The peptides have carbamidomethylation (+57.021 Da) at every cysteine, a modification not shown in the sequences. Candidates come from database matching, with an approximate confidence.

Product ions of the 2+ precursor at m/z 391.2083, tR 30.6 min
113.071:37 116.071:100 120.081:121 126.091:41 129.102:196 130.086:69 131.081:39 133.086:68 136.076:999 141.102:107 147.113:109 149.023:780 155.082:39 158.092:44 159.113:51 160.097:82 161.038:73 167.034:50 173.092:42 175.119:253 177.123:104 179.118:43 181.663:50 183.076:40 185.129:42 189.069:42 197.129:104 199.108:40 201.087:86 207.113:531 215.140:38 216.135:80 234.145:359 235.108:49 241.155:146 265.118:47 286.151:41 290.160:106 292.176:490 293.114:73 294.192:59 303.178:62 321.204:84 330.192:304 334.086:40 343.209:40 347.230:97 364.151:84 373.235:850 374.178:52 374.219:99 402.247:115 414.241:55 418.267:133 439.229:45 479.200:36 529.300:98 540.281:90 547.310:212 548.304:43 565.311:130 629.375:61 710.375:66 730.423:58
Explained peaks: 129.102 (y1-H2O), 130.086 (y1-NH3), 136.076 (Y immonium), 147.113 (y1), 207.113 (a2), 216.135 (y2-H2O), 234.145 (y2), 235.108 (b2), 347.230 (y3), 364.151 (b3), 418.267 (y4), 529.300 (y5-H2O), 547.310 (y5), 710.375 (y6)
What it could be:
1. AYEALSK	99%
Mods: none
Formula: C35H56N8O12
Monoisotopic mass: 780.4018 Da
Matched intensity: 35%
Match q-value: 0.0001
Protein match: Probable methyltransferase/methylase (Rv0567, O53764)
Measured neutral mass: 780.402 Da
Order not fixed by the main ion series: none

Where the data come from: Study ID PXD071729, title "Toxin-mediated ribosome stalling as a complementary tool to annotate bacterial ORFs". The sample was prepared from Mycobacterium tuberculosis H37Rv. The enzyme used for digestion was trypsin. The instrument was Orbitrap Eclipse.